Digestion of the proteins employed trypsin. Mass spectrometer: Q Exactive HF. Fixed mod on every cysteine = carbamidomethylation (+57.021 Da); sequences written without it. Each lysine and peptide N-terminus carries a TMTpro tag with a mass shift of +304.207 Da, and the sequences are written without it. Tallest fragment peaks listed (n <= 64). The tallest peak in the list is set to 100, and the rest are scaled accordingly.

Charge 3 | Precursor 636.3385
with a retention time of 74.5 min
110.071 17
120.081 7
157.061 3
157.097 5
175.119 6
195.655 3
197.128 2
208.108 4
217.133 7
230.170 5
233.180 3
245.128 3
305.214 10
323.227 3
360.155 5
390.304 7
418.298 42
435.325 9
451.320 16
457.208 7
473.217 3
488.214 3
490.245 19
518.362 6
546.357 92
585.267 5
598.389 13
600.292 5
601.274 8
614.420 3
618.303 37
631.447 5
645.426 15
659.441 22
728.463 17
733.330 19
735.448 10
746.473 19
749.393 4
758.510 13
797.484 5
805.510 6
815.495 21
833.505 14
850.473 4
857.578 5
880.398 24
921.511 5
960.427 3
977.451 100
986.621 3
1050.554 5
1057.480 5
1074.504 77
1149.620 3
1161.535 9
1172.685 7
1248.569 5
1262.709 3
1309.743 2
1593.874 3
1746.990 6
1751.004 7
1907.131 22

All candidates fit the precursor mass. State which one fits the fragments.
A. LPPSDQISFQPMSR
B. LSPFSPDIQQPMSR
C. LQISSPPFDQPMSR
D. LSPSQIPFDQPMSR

Option: C; peptide: LQISSPPFDQPMSR. In terms of matched b and y ions, the counts are 4 for A, 4 for B, 14 for C and 7 for D.

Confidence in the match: very high, 99%
Ions assigned: 120.081: immonium F, 175.119: y1, 217.133: PF-CO internal, 245.128: PF internal, 305.214: whole tag, 360.155: PFD internal, 390.304: a1, 418.298: b1, 457.208: PPFD internal, 473.217: y4-NH3, 488.214: PFDQ internal, 490.245: y4, 518.362: a2, 546.357: b2, 585.267: PPFDQ internal, 600.292: y5-H2O, 601.274: y5-NH3, 618.303: y5, 631.447: a3, 659.441: b3, 728.463: b4-H2O, 733.330: y6, 746.473: b4, 805.510: a5, 815.495: b5-H2O, 833.505: b5, 880.398: y7, 960.427: y8-NH3, 977.451: y8, 1057.480: y9-NH3, 1074.504: y9, 1161.535: y10, 1248.569: y11